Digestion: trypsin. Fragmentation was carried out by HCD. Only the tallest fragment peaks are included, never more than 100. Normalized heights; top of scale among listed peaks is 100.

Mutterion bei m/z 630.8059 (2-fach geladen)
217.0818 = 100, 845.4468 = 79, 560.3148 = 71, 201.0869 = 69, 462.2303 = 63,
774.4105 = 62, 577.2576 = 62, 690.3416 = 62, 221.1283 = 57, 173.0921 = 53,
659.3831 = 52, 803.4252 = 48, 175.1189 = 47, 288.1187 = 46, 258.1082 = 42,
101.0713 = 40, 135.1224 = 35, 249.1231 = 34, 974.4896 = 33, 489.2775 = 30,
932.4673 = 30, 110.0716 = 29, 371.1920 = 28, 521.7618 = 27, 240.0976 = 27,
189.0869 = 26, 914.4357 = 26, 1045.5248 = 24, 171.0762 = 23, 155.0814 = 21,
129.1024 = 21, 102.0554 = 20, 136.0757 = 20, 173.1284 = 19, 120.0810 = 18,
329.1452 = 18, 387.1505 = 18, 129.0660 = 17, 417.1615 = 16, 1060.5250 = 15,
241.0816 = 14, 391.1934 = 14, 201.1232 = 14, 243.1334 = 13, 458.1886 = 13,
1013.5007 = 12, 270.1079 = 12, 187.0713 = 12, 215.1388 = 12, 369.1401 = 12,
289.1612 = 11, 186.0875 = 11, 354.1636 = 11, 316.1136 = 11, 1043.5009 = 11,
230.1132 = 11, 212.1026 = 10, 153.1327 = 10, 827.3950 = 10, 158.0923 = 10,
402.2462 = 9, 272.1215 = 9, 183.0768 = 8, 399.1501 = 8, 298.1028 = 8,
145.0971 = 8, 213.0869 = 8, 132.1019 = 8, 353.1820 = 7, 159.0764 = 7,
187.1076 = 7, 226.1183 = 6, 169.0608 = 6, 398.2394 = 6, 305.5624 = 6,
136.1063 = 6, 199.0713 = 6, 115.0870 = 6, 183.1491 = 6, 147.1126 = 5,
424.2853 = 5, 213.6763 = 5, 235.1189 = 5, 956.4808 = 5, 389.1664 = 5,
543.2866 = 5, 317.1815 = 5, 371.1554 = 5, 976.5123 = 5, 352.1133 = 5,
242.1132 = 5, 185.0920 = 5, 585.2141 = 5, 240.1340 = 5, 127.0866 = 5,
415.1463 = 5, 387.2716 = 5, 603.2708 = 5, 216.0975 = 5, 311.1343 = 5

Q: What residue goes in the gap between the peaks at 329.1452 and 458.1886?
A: Here the gap is 129.0434, a match for glutamate (E) with its residue mass of 129.0426.

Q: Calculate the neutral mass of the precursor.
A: 1259.597 Da, i.e. (m/z − 1.00728) × 2.

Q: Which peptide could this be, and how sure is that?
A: AEQELLDASER - 99%

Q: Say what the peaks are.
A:
| m/z | ion |
|---|---|
| 201.0869 | b(2) |
| 462.2303 | y(4) |
| 577.2576 | y(5) |
| 690.3416 | y(6) |
| 173.0921 | a(2) |
| 803.4252 | y(7) |
| 175.1189 | y(1) |
| 288.1187 | internal ASE |
| 101.0713 | Q immonium |
| 932.4673 | y(8) |
| 371.1920 | internal QEL |
| 521.7618 | y(9)-H2O²⁺ |
| 102.0554 | E immonium |
| 329.1452 | b(3) |
| 387.1505 | internal EQE |
| 1060.5250 | y(9) |
| 391.1934 | y(3) |
| 458.1886 | b(4) |
| 270.1079 | internal ASE-H2O |
| 369.1401 | internal EQE-H2O |
| 1043.5009 | y(9)-NH3 |
| 158.0923 | y(1)-NH3 |
| 183.0768 | b(2)-H2O |
| 353.1820 | internal QEL-H2O |
| 311.1343 | b(3)-H2O |

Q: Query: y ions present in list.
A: y1, y3, y4, y5, y6, y7, y8 and y9.

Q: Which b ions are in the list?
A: b2, b3 and b4.

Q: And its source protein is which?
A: Myosin-2 (Myh2, G3UW82), residues 1709 to 1719 (other genes whose proteins hold it: 3).